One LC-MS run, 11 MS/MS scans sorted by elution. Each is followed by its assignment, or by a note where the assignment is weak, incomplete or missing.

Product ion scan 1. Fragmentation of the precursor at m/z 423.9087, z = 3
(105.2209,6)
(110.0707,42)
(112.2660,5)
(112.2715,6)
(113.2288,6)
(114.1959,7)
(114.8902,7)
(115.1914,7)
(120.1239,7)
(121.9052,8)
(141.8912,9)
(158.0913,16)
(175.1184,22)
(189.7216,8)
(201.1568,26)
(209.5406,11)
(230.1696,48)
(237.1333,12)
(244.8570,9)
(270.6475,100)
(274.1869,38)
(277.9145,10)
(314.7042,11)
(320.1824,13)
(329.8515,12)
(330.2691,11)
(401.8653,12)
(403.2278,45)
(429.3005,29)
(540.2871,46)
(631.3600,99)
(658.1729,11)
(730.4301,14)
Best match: K(tmt)ASDVHEVR, 0.85 or (tmt)-KASDVHEVR, 0.10
Fragment ions (best match): H immonium (110.0707), y(1)-NH3 (158.0913), y(1) (175.1184), whole tag (230.1696), internal VH (237.1333), y(4)++ (270.6475), y(2) (274.1869), y(5)++ (320.1824), a(1) (330.2691), y(3) (403.2278), b(2) (429.3005), y(4) (540.2871), b(4) (631.3600), b(5) (730.4301)

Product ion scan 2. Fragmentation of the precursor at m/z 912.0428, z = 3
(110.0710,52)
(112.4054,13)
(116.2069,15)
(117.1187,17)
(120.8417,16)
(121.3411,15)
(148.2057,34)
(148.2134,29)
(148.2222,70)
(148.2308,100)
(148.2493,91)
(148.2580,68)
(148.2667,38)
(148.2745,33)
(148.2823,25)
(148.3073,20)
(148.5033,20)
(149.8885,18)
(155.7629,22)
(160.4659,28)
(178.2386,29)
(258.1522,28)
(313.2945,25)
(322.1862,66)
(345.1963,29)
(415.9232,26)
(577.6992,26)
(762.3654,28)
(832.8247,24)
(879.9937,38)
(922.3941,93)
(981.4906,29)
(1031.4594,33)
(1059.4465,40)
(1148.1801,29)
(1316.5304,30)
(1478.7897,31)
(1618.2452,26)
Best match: (tmt)-DGLC(cam)SC(cam)HPTC(cam)SGLNTC(cam)C(cam)SDFR with an M+1 precursor, 0.90
Fragment ions: H immonium (110.0710), y(2) (322.1862), b(1) (345.1963), b(5) (762.3654), b(6) (922.3941), a(7) (1031.4594), b(7) (1059.4465), y(11) (1316.5304)

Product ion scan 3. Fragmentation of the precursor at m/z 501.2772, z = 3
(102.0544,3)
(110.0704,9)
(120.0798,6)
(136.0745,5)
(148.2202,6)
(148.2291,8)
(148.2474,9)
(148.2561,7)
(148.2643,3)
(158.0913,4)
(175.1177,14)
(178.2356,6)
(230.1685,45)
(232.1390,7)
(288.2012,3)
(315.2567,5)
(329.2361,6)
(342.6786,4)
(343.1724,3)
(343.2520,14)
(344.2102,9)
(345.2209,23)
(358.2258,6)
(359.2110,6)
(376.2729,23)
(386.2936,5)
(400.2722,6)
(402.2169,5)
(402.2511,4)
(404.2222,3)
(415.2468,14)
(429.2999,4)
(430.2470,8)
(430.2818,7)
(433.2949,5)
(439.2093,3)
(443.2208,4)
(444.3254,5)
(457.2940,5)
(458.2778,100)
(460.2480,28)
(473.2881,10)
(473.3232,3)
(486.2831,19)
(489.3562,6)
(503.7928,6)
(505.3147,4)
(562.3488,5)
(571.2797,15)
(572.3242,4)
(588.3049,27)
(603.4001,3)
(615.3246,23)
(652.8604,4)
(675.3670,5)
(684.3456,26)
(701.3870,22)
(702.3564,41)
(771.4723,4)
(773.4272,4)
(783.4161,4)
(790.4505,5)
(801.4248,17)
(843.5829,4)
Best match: (tmt)-QGAESVLQN(deam)GLR, 0.99
Fragment ions: E immonium (102.0544), y(1)-NH3 (158.0913), y(1) (175.1177), whole tag (230.1685), y(2) (288.2012), y(3) (345.2209), b(1) (358.2258), b(2) (415.2468), y(4)-NH3 (443.2208), y(4) (460.2480), b(3) (486.2831), y(5)-NH3 (571.2797), y(5) (588.3049), b(4) (615.3246), b(5)-H2O (684.3456), y(6) (701.3870), b(5) (702.3564), a(6) (773.4272), b(6)-H2O (783.4161), b(6) (801.4248)

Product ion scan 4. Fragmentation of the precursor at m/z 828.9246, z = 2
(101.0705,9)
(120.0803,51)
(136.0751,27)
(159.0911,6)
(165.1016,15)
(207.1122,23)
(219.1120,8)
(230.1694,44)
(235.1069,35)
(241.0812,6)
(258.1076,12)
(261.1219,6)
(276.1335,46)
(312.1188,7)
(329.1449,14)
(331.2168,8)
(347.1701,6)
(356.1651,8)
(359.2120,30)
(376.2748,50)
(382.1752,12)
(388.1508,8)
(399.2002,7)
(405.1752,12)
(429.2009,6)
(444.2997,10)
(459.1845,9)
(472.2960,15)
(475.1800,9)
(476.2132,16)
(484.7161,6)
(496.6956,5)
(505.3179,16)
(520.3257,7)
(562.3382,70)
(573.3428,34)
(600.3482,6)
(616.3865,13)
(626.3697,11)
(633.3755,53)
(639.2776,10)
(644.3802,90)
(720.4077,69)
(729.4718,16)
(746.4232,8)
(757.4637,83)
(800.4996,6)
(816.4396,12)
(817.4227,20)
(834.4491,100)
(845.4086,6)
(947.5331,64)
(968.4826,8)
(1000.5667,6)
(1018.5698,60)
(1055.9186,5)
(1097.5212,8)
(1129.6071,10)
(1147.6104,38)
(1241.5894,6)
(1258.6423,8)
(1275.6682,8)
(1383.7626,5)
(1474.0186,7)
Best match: YAFQEALNSAGEK(tmt), 0.99
Fragment ions: Q immonium (101.0705), F immonium (120.0803), Y immonium (136.0751), a(2) (207.1122), internal AF (219.1120), whole tag (230.1694), b(2) (235.1069), internal QE (258.1076), internal FQ (276.1335), internal QEA (329.1449), internal AFQ (347.1701), y(1) (376.2748), b(3) (382.1752), internal FQE (405.1752), internal AFQE (476.2132), y(2) (505.3179), y(3) (562.3382), y(4) (633.3755), b(5) (639.2776), y(5) (720.4077), y(6)-H2O (816.4396), y(6)-NH3 (817.4227), y(6) (834.4491), y(7) (947.5331), y(8)-H2O (1000.5667), y(8) (1018.5698), y(9)-H2O (1129.6071), y(9) (1147.6104), y(10)-NH3 (1258.6423), y(10) (1275.6682)

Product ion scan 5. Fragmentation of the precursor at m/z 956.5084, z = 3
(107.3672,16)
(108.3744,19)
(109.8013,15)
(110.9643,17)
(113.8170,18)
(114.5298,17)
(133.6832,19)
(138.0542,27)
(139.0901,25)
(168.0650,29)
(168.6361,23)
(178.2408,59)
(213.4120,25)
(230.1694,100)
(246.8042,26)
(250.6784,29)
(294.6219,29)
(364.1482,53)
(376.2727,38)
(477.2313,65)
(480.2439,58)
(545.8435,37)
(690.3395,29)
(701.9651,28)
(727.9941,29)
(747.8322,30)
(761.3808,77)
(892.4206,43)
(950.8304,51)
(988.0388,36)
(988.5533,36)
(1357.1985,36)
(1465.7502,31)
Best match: (tmt)-C(cam)SVNAMPQQMSLAEK(tmt)EVEK(tmt) with an M+1 precursor, 0.90
Fragment ions: whole tag (230.1694), y(1) (376.2727), b(2) (477.2313), y(5)++ (545.8435), b(4) (690.3395), b(5) (761.3808), b(6) (892.4206), y(13)++ (988.0388)

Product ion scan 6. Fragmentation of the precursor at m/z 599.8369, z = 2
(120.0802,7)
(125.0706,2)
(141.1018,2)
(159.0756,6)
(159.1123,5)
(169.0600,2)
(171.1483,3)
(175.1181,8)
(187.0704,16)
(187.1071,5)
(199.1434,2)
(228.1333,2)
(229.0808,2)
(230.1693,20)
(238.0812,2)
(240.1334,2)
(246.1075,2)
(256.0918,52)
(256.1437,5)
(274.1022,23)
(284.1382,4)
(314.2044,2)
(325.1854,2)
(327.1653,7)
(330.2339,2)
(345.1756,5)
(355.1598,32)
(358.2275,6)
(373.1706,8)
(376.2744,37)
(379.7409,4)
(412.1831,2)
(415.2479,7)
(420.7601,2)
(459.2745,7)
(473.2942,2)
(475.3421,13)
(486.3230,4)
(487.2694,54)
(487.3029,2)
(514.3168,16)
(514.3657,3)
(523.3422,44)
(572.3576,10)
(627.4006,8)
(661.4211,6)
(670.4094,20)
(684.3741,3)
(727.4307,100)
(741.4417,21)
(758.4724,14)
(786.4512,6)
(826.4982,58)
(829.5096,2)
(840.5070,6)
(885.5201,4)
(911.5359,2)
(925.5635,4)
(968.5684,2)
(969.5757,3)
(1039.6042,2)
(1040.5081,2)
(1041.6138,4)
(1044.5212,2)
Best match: DASVVGFFK(tmt), 0.99
Fragment ions: F immonium (120.0802), a(2) (159.0756), internal SV-CO (159.1123), b(2)-H2O (169.0600), internal VV-CO (171.1483), b(2) (187.0704), internal SV (187.1071), internal VV (199.1434), whole tag (230.1693), a(3) (246.1075), b(3)-H2O (256.0918), b(3) (274.1022), a(4) (345.1756), b(4)-H2O (355.1598), b(4) (373.1706), y(1) (376.2744), y(2) (523.3422), y(3) (670.4094), y(4) (727.4307), y(5) (826.4982), y(6) (925.5635)

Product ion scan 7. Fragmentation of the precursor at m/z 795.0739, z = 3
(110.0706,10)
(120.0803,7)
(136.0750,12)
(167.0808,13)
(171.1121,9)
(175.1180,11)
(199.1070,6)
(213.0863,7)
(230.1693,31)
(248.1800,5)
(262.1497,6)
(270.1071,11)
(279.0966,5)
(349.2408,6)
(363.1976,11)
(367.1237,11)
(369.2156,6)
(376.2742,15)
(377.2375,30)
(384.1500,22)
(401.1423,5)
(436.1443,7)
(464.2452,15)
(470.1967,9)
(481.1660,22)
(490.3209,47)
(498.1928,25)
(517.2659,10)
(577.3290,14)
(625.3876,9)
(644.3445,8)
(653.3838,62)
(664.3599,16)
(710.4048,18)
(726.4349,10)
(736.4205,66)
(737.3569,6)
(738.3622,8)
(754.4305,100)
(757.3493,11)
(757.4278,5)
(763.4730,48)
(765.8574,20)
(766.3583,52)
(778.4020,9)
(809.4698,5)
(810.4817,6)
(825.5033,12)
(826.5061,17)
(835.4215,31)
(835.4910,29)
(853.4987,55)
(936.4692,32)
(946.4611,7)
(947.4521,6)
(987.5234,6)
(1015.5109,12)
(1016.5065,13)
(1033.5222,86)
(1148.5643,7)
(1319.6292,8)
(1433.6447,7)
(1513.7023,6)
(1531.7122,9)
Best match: (tmt)-FLYTVPNGNN(deam)PTGNSLTTSR, 0.60 or (tmt)-FLYTVPN(deam)GNNPTGNSLTTSR, 0.20 or (tmt)-FLYTVPNGN(deam)NPTGNSLTTSR, 0.15
Fragment ions (best match): F immonium (120.0803), Y immonium (136.0750), internal PT-CO (171.1121), y(1) (175.1180), internal PT (199.1070), internal N(deam)P (213.0863), whole tag (230.1693), y(2) (262.1497), a(1) (349.2408), y(3) (363.1976), b(1) (377.2375), internal GNN(deam)P (384.1500), internal NGNN(deam) (401.1423), y(4) (464.2452), b(2) (490.3209), internal PNGNN(deam) (498.1928), y(10)++ (517.2659), y(5) (577.3290), a(3) (625.3876), b(3) (653.3838), y(6) (664.3599), a(4) (726.4349), b(4)-H2O (736.4205), b(4) (754.4305), y(15)-NH3++ (757.3493), y(15)++ (765.8574), y(7) (778.4020), a(5) (825.5033), y(8) (835.4215), b(5)-H2O (835.4910), b(5) (853.4987), y(9) (936.4692), y(18)++ (947.4521), y(10)-H2O (1015.5109), y(10)-H2O isotope (1016.5065), y(10) (1033.5222), y(14) (1433.6447)

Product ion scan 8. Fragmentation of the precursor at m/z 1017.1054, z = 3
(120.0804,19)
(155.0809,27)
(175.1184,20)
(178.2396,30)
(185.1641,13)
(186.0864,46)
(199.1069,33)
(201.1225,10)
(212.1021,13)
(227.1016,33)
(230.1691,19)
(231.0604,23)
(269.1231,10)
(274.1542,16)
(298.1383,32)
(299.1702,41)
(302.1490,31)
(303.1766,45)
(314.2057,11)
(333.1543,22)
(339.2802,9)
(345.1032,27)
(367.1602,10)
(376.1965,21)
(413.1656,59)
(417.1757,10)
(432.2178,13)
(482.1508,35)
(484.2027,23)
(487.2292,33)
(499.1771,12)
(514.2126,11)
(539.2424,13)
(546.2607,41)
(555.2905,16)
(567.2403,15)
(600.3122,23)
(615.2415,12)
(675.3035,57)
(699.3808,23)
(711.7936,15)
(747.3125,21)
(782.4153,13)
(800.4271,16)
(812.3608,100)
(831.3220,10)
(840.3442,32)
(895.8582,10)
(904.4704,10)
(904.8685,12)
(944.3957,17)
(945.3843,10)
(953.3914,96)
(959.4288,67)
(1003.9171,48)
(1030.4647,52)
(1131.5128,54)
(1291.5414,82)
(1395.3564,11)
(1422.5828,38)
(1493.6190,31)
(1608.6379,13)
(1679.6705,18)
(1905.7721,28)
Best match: DDNPGFGQLVTPEADAMC(cam)TAFHENEQR, 0.99
Fragment ions: F immonium (120.0804), internal PG (155.0809), y(1) (175.1184), internal GQ (186.0864), internal TP (199.1069), internal VT (201.1225), internal NP (212.1021), internal PE (227.1016), b(2) (231.0604), internal NPG (269.1231), internal PEA (298.1383), internal GQL (299.1702), internal PGF (302.1490), y(2) (303.1766), internal LVT (314.2057), internal FGQ (333.1543), b(3) (345.1032), internal PEAD (413.1656), y(3) (432.2178), b(5)-NH3 (482.1508), internal PEADA (484.2027), internal PGFGQ (487.2292), b(5) (499.1771), y(4) (546.2607), internal PGFGQL (600.3122), internal PEADAM (615.2415), y(5) (675.3035), y(11)++ (711.7936), y(12)++ (747.3125), y(6) (812.3608), b(8) (831.3220), y(14)++ (840.3442), y(15)-H2O++ (895.8582), y(15)++ (904.8685), y(16)++ (953.3914), y(7) (959.4288), y(17)++ (1003.9171), y(8) (1030.4647), y(9) (1131.5128), y(10) (1291.5414), y(11) (1422.5828), y(12) (1493.6190), y(13) (1608.6379), y(14) (1679.6705), y(16) (1905.7721)

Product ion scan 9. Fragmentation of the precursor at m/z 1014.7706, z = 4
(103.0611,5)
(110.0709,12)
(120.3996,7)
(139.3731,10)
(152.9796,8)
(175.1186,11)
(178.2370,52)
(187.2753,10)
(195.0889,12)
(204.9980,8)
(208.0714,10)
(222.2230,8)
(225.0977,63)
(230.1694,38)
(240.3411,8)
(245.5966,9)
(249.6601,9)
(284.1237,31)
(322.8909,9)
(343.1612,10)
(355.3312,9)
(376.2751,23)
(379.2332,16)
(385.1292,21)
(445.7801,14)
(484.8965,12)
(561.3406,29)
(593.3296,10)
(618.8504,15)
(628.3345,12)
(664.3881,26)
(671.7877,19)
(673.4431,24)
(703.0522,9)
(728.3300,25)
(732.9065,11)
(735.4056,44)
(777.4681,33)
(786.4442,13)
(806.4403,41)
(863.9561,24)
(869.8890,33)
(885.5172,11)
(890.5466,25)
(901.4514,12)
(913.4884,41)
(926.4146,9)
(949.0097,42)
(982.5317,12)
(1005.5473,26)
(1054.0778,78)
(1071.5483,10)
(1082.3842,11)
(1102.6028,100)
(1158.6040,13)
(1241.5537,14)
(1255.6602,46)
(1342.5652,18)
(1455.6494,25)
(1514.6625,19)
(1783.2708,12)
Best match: (tmt)-VYATILN(deam)AGTNTDGC(cam)K(tmt)EQGVTFPSGEVQEQLIR with an M+1 precursor, 0.40 or (tmt)-VYATILNAGTN(deam)TDGC(cam)K(tmt)EQGVTFPSGEVQEQLIR with an M+1 precursor, 0.35 or (tmt)-VYATILNAGTNTDGC(cam)K(tmt)EQ(deam)GVTFPSGEVQEQLIR with an M+1 precursor, 0.10 or (tmt)-VYATILNAGTNTDGC(cam)K(tmt)EQGVTFPSGEVQEQLIR with an M+2 precursor, 0.05
Fragment ions (best match): y(1) (175.1186), whole tag (230.1694), y(11)++ (628.3345), b(4) (664.3881), b(5) (777.4681), y(6) (786.4442), y(7) (885.5172), b(6) (890.5466), y(10) (1158.6040), y(11) (1255.6602)

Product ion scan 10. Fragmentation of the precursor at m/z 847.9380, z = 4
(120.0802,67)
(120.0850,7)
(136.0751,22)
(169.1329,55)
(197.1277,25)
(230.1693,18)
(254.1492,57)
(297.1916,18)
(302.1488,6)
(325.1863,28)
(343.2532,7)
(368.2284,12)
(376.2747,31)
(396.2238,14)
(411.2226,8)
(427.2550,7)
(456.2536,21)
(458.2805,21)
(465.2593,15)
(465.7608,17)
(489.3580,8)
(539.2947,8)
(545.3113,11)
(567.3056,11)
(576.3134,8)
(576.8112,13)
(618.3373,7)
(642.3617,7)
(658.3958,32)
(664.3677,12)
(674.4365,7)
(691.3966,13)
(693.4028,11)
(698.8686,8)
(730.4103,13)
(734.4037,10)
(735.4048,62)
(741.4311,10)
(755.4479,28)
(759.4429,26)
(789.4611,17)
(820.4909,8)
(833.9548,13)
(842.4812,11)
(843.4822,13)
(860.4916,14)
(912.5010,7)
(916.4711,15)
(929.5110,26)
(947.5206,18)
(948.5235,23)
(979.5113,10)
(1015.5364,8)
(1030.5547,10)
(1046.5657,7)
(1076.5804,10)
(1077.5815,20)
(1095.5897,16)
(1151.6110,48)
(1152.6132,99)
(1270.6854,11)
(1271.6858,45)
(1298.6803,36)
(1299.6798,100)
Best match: (tmt)-GVLAC(cam)LDGYMNIALEQTEEYVN(deam)GQLK(tmt) with an M+1 precursor, 0.60 or none of these, 0.40
Fragment ions: Y immonium (136.0751), whole tag (230.1693), y(1) (376.2747), y(2) (489.3580), y(4) (674.4365), b(5) (730.4103), y(5) (789.4611), b(6) (843.4822), b(8) (1015.5364)

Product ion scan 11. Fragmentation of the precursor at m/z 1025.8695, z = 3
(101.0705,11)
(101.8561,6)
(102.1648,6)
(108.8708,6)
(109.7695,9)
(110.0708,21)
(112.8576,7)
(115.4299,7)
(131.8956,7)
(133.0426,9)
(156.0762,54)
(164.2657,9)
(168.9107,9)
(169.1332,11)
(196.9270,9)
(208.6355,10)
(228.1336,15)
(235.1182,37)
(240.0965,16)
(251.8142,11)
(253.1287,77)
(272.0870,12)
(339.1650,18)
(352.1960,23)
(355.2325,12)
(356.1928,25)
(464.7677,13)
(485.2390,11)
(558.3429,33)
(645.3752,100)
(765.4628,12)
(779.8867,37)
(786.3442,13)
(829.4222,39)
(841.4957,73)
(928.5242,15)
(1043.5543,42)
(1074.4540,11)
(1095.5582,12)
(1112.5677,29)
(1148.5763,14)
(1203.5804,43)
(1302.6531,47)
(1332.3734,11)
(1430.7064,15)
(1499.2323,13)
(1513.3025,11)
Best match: (tmt)-TNLSPVSDC(cam)VQQVVELLQEQNIVPH, 0.90
Fragment ions: Q immonium (101.0705), H immonium (110.0708), C(cam) immonium (133.0426), y(1) (156.0762), internal NL (228.1336), y(2)-H2O (235.1182), y(2) (253.1287), y(3) (352.1960), internal LLQ (355.2325), internal VQQ (356.1928), b(3) (558.3429), b(4) (645.3752), b(6) (841.4957), b(7) (928.5242), b(8) (1043.5543), b(9) (1203.5804), b(10) (1302.6531), b(11) (1430.7064)

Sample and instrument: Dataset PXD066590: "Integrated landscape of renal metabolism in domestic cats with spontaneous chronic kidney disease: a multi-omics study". Sample from Felis catus. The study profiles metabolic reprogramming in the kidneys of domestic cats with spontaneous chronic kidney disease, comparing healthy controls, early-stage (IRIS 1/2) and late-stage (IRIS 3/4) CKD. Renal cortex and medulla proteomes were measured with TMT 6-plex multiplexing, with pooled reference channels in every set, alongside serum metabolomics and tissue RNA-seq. Sample conditions: material: kidney cortex. Digestion enzyme: trypsin. Measurements were performed with Orbitrap Fusion Lumos as the instrument.